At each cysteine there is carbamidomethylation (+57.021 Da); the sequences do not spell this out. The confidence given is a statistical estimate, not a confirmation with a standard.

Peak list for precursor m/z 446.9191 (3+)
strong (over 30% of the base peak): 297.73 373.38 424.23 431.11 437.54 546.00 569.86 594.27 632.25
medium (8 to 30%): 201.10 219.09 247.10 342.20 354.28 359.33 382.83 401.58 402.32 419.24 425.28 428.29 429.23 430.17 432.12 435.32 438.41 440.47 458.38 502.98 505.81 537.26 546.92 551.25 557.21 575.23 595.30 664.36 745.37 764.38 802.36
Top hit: SLQFVGLGLYNK
How sure: 0.99
Could also be: none in contention
Modified residues: none
Elemental formula: C63H99N15O17
Precursor mass error: +0.8 ppm
Intensity explained: 49%
Bond coverage: 7 of 11
Precursor neutral mass: 1337.735 Da
Stretches of unproven order: S1-L2, F4-V5, Y10-K12
Labelled peaks:
594.27: y5
424.23: y3
373.38: b7^2+
632.25: b6
569.86: y10^2+
297.73: y5^2+
382.83: y7^2+
401.58: b8^2+
575.23: b5
537.26: y4
458.38: b9^2+
201.10: b2
802.36: b8
745.37: b7
595.30: y5 M+1
764.38: y7
425.28: y3 M+1
505.81: y9^2+
354.28: y6^2+

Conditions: The biological source of the sample is Magallana gigas. Sample conditions: material: gill mitochondria; extract: phosphoprotein-enriched mitochondrial proteins. The proteins had been digested by trypsin. The fragment scans are low resolution (about ±0.5 m/z).